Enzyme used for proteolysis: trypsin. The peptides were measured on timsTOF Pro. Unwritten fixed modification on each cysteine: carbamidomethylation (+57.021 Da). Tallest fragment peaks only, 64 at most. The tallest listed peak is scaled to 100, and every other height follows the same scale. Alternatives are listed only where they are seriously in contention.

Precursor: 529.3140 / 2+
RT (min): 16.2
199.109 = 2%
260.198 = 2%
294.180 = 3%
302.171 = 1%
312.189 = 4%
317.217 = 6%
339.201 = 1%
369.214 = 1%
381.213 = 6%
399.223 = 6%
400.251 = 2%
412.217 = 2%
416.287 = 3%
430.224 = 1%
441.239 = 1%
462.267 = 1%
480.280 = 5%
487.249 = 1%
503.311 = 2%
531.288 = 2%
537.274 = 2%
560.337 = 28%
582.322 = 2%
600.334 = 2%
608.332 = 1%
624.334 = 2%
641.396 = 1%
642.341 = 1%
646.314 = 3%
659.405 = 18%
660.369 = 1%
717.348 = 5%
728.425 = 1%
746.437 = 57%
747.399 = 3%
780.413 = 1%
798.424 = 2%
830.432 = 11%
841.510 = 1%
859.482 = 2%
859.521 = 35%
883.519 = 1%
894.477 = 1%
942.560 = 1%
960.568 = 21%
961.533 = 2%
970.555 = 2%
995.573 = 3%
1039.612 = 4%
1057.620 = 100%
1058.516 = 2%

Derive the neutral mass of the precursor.
1056.613 Da, found by subtracting 1.00728 from the m/z and multiplying the difference by 2.

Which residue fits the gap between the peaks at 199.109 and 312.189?
The distance between the peaks is 113.080, which fits the residue mass of leucine or isoleucine (L/I), 113.084.

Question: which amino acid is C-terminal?
K, that is, lysine.

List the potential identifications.
PTISVGSVGLK
Est. probability: 0.99
Competing matches: none close

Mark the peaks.
b(2)+ at 199.11; y(2)+ at 260.20; b(3)-H2O+ at 294.18; int(TIS) at 302.17; b(3)+ at 312.19; y(3)+ at 317.22; b(4)-H2O+ at 381.21; b(4)+ at 399.22; y(4)+ at 416.29; b(5)-H2O+ at 480.28; y(5)+ at 503.31; y(6)+ at 560.34; b(7)-H2O+ at 624.33; y(7)-H2O+ at 641.40; b(7)+ at 642.34; y(7)+ at 659.41; y(8)-H2O+ at 728.43; y(8)+ at 746.44; b(9)-H2O+ at 780.41; b(9)+ at 798.42; y(9)-H2O+ at 841.51; y(9)+ at 859.52; y(10)-H2O+ at 942.56; y(10)+ at 960.57; prec+ at 1057.62

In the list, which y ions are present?
y2, y3, y4, y5, y6, y7, y8, y9 and y10.

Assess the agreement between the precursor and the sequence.
Referenced to the computed m/z of 529.3162, the error is -4.2 ppm.

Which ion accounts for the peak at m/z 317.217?
mz=317.217; ion=y(3)+; description=the last 3 residues (GLK), charge 1+

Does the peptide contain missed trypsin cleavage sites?
There are none.